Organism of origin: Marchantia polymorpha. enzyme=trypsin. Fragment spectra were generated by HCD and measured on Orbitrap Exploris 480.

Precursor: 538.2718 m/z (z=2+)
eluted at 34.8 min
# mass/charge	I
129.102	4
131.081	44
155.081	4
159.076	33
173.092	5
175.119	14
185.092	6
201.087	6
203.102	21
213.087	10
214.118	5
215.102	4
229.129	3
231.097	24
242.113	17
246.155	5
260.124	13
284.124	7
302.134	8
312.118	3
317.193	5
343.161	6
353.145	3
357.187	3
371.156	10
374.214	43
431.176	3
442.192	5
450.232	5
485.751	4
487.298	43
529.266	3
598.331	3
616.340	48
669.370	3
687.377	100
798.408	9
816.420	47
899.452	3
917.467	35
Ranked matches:
- SATEAELGAAR (0.99)
Molecular formula: C43H74N14O18
Calculated mass: 1074.5306 Da
Error: -1.4 ppm
Explained intensity: 95%
Bonds covered: 9 of 10
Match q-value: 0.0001
Fragment assignments: 131.08 a2, 155.08 AT-18 internal, 159.08 b2, 173.09 AT internal, 175.12 y1, 201.09 EA internal, 203.10 TE-28 internal, 213.09 TE-18 internal, 229.13 y2-17, 231.10 TE internal, 242.11 b3-18, 246.16 y2, 260.12 b3, 284.12 ATE-18 internal, 302.13 ATE internal, 317.19 y3, 357.19 y4-17, 371.16 b4-18, 374.21 y4, 431.18 TEAE internal, 442.19 b5-18, 450.23 y9-18^2, 485.75 y10-18^2, 487.30 y5, 529.27 prec-18^2, 598.33 y6-18, 616.34 y6, 669.37 y7-18, 687.38 y7, 798.41 y8-18, 816.42 y8, 899.45 y9-18, 917.47 y9